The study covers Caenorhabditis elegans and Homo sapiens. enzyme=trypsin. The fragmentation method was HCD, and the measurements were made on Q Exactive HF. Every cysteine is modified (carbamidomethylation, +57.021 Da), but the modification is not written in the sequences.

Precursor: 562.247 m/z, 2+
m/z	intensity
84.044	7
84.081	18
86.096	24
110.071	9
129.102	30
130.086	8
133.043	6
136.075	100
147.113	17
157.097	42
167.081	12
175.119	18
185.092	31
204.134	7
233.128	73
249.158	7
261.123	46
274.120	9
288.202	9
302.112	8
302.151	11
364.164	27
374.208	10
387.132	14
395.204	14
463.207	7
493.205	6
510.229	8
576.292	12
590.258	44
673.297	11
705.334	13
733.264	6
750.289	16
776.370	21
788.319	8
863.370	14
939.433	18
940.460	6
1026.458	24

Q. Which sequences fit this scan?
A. PYLCPECGK [confident, 99%]

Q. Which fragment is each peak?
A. {"immonium E-H2O": 84.04, "immonium K-NH3": 84.08, "immonium L/I": 86.10, "y1-H2O": 129.10, "y1-NH3": 130.09, "immonium C(cam)": 133.04, "immonium Y": 136.08, "y1": 147.11, "y2": 204.13, "a2": 233.13, "b2": 261.12, "LC internal": 274.12, "y3": 364.16, "b3": 374.21, "CPE internal": 387.13, "y4": 493.21, "y5": 590.26, "y6-NH3": 733.26, "y6": 750.29, "y7": 863.37}

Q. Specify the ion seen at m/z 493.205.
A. m/z 493.205 is identified as y4, representing the last 4 residues (ECGK), charge 1+.

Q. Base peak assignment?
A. m/z 136.075 corresponds to immonium Y, i.e. the immonium ion of tyrosine.

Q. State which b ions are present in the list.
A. b2 and b3.